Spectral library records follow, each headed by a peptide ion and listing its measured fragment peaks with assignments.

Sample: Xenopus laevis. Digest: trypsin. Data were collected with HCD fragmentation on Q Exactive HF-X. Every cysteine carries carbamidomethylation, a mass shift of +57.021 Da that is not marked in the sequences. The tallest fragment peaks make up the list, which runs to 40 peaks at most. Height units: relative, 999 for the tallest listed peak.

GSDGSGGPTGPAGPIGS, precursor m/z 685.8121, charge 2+
106.050	405	y1
110.072	338	?
127.087	144	internal GP-CO
129.102	252	?
133.043	146	?
145.061	648	b2
147.113	163	?
155.082	430	internal GP
163.071	751	y2
183.149	863	internal PI-CO
204.080	208	?
211.144	286	internal PI
214.079	167	?
226.119	144	internal GPA
232.075	137	?
240.171	262	?
268.166	253	internal GPI
301.638	327	?
373.208	454	y4
386.130	141	b5-H2O
424.219	158	internal PTGPA
430.230	355	y5
463.229	150	?
465.281	185	?
481.239	196	internal PTGPAG
493.276	138	internal PAGPIG
500.175	250	b7-H2O
508.250	139	?
538.262	145	?
598.317	192	y7
655.339	270	y8
680.262	143	?
755.296	198	b10-H2O
773.305	204	b10
853.442	173	y10
923.386	167	b12-H2O
941.397	171	b12
962.399	249	?
980.405	750	b13-H2O
998.415	999	b13
Certainty: 99%

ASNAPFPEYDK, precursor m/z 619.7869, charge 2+
101.071	104	?
120.081	647	F immonium
129.102	193	y1-H2O
133.043	275	?
136.075	123	Y immonium
147.113	115	y1
153.066	207	?
155.118	101	?
175.119	79	?
183.113	185	?
185.165	113	?
200.139	117	?
201.123	87	?
213.160	74	?
214.426	97	?
228.116	264	?
229.100	253	?
231.113	88	?
235.108	140	?
244.075	128	?
244.165	261	?
245.127	85	a3
246.127	999	?
249.123	338	?
256.111	126	?
257.095	144	?
273.119	252	b3
344.155	88	b4
346.139	227	?
364.149	169	?
371.137	255	?
372.120	121	?
389.148	238	?
505.192	107	internal PEYD
518.206	77	?
651.298	472	y5
798.365	103	y6
895.419	418	y7
1011.441	85	?
1025.450	116	?
Certainty: 99%

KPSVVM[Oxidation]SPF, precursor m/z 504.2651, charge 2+
120.081	38	F immonium
129.102	74	?
157.097	63	internal PS-CO
166.086	49	y1
185.092	115	internal PS
217.134	31	?
226.155	80	b2
247.111	37	internal VM[Oxidation]
263.138	999	y2
266.149	30	internal PSV-H2O
284.160	60	internal PSV
301.643	42	?
329.682	75	b6²⁺
332.160	23	y3-H2O
334.143	32	internal VM[Oxidation]S
350.170	141	y3
350.688	30	?
364.193	52	b7-H2O²⁺
366.722	30	?
383.227	51	internal PSVV
384.258	34	a4
398.723	45	?
412.254	65	b4
415.198	21	?
466.265	21	?
479.195	22	y4-H2O
483.326	31	a5
511.323	153	b5
530.264	22	internal PSVVM[Oxidation]
566.366	23	?
594.360	96	b6-CH4SO
612.372	21	?
617.297	22	internal PSVVM[Oxidation]S
653.397	31	?
658.359	89	b6
663.382	58	?
681.391	200	b7-CH4SO
717.395	73	a7
727.379	145	b7-H2O
745.390	302	b7
Certainty: 99%

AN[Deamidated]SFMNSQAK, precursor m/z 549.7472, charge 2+
101.071	81	Q immonium
104.053	108	M immonium
120.081	610	F immonium
129.102	137	y1-H2O
136.076	256	?
147.113	179	y1
175.071	149	internal N[Deamidated]S-CO
186.039	177	?
187.071	505	b2
193.097	243	?
203.066	154	internal N[Deamidated]S
207.112	204	?
213.984	118	?
218.150	220	y2
228.098	121	?
229.082	85	?
246.108	102	a3
251.121	159	internal FM-CO
256.092	212	b3-H2O
272.172	125	?
274.103	206	b3
279.116	99	internal FM
304.130	78	?
329.181	109	y3-NH3
330.140	92	internal NSQ
332.123	150	?
346.208	134	y3
357.155	78	?
375.165	271	?
433.240	377	y4
484.252	90	?
485.254	354	?
530.255	108	y5-NH3
547.283	794	y5
610.801	79	?
678.323	999	y6
715.334	404	?
825.391	716	y7
912.423	300	y8
1027.449	150	y9
Certainty: 99%

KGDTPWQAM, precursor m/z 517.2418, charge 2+
101.071	293	Q immonium
102.055	131	?
104.053	204	M immonium
110.071	128	?
120.081	235	?
129.066	248	?
129.102	879	?
130.065	999	?
133.032	187	?
136.076	410	?
147.113	146	?
150.058	800	y1
159.091	313	W immonium
170.060	187	?
173.056	173	?
174.160	156	?
175.119	558	?
197.128	151	?
213.463	222	?
221.095	338	y2
228.134	152	?
240.097	215	?
266.077	145	?
284.087	214	?
284.140	164	?
301.631	129	?
329.170	132	?
343.168	199	b6²⁺
361.197	348	?
371.189	210	?
412.197	128	internal PWQ
489.256	469	?
499.251	178	b5
600.290	216	?
602.362	217	?
618.299	817	?
685.327	203	b6
731.382	342	?
763.374	138	?
813.388	183	b7
Certainty: 98%